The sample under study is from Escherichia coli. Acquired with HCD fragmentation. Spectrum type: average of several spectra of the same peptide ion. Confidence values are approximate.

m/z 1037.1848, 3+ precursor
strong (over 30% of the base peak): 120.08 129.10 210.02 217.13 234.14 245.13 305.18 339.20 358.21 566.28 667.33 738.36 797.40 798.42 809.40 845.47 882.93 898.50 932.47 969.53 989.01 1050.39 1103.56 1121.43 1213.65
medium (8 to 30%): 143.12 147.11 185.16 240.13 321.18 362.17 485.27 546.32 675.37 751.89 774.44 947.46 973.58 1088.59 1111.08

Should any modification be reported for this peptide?
Modified: yes (oxidation on M1).

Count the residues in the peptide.
It has 30 residues.

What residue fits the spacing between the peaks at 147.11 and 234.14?
Measured gap 87.03 versus residue mass 87.03: a match to serine (S).

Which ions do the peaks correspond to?
120.08 is immonium F; 129.10 is y1-H2O; 147.11 is y1; 234.14 is y2; 305.18 is y3; 358.21 is PFI internal; 362.17 is VFD internal; 546.32 is y6; 675.37 is y7; 751.89 is y15^2; 774.44 is y8; 809.40 is y16^2; 845.47 is y9; 882.93 is y17^2; 932.47 is y18^2; 973.58 is y10; 989.01 is y19^2; 1088.59 is y11; 1111.08 is y21^2

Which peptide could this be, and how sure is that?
{"M[Oxidation]SLELGGNAPFIVFDDADLDKAVEGALASK": "high"}

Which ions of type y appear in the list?
y1, y2, y3, y6, y7, y8, y9, y10, y11, y15, y16, y17, y18, y19 and y21.

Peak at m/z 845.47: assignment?
Ion: y9. m/z: 845.47. Corresponds to the last 9 residues (AVEGALASK), charge 1+.